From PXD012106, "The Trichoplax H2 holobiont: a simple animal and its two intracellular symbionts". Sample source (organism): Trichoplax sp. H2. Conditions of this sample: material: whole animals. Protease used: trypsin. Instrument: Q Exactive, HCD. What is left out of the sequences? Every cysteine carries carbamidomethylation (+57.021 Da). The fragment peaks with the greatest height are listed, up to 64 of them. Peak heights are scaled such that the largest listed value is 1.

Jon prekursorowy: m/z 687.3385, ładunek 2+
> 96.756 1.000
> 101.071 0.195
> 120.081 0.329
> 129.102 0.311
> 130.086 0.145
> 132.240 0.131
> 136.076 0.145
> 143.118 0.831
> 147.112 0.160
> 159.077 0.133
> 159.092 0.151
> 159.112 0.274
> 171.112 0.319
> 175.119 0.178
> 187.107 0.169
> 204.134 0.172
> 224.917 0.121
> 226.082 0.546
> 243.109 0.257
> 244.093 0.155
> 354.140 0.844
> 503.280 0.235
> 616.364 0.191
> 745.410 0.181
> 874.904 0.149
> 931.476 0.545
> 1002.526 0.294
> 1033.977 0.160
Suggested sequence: ENQAWELENIK (99%)
Formula: C60H92N16O21
Calculated mass: 1372.6623 Da
Share of listed intensity explained: 51%
Bonds covered: 7 of 10
Source protein: Lysosome-associated membrane glycoprotein 5 (TRIADDRAFT_63491, B3RKY6)
Residues whose order the peaks leave open: E1-N2, E8-I10
Fragment matches:
- 147.112: y1 +K
- 503.280: y4 +ENI
- 616.364: y5 +L
- 745.410: y6 +E
- 931.476: y7 +W
- 1002.526: y8 +A
- 244.093: b2 +EN
- 129.102: y1-H2O
- 130.086: y1-NH3
- 226.082: b2-H2O
- 354.140: b3-H2O
- 243.109: internal NQ
- 101.071: immonium Q
- 159.092: immonium W